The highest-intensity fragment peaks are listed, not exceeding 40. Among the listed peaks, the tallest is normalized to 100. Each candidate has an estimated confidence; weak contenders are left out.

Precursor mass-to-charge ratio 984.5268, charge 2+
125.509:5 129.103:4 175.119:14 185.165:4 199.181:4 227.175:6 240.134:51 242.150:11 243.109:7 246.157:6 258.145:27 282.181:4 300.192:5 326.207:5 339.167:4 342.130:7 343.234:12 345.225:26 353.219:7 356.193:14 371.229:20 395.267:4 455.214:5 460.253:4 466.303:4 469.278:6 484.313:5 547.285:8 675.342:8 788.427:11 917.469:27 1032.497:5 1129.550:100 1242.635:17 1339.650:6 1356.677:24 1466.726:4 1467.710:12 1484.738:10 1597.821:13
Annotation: y1 +R at 175.119; y2 +A at 246.157; y3 +V at 345.225; y4 +D at 460.253; y5 +S at 547.285; y6 +Q at 675.342; y7 +I at 788.427; y8 +E at 917.469; y9 +D at 1032.497; y10 +P at 1129.550; y11 +L at 1242.635; y12 +N at 1356.677; y13 +Q at 1484.738; y14 +L at 1597.821; b3 +ASV at 258.145; b4 +I at 371.229; b5 +L at 484.313; y12-NH3 at 1339.650; y13-H2O at 1466.726; y13-NH3 at 1467.710; b3-H2O at 240.134; b4-H2O at 353.219; b5-H2O at 466.303; a4 at 343.234; IL-CO internal at 199.181; IL internal at 227.175; LQ internal at 242.150; QN internal at 243.109; SVI-H2O internal at 282.181; SVI internal at 300.192; PDE internal at 342.130; LQN internal at 356.193; LPDE internal at 455.214; ILQN internal at 469.278
Likeliest peptide: ASVILQNLPDEIQSDVAR
Confidence: secure
Formula: C84H142N24O30
Precursor mass error: +3.4 ppm
Cleavages seen: 15 of 17
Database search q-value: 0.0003
Measured neutral mass: 1967.039 Da

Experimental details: The biological material was derived from Treponema denticola ATCC 35405. SDS-PAGE for 6 min, in-gel trypsin digestion, Orbitrap (Q Exactive) LC-MS/MS, label-free quantification with MaxQuant. The sample: strain: ATCC 35405. Enzymatic digestion was performed using trypsin. Which instrument and fragmentation? Q Exactive and HCD.